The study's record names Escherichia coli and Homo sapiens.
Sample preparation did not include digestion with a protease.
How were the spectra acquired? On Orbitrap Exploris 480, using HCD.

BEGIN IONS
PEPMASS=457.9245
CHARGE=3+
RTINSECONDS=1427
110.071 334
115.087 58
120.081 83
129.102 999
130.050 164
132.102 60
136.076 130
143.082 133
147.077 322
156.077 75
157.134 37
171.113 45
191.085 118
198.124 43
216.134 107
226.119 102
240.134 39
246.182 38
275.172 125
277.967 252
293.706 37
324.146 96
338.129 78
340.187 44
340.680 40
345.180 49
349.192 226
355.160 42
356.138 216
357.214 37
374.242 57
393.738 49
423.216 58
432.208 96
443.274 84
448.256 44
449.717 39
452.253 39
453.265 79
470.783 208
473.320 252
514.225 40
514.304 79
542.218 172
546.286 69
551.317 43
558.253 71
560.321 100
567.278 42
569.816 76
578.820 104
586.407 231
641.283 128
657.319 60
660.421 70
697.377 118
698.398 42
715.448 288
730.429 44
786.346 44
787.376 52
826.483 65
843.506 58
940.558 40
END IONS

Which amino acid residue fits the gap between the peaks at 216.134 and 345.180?
Gap 129.046: glutamate (E), residue mass 129.043.

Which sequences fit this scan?
SKESPQEIARKV
How sure: firm

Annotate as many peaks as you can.
246.182  y2
473.320  y4
586.407  y5
293.706  y5^2+
715.448  y6
843.506  y7
940.558  y8
470.783  y8^2+
514.304  y9^2+
578.820  y10^2+
216.134  b2
345.180  b3
432.208  b4
657.319  b6
826.483  y7-NH3
569.816  y10-H2O^2+
198.124  b2-H2O
452.253  precursor-NH3^3+
355.160  PQE internal

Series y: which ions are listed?
y2, y4, y5, y6, y7, y8, y9 and y10.

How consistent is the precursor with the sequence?
The m/z calculates to 457.9245, so the error is -0.1 ppm.

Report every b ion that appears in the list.
b2, b3, b4 and b6.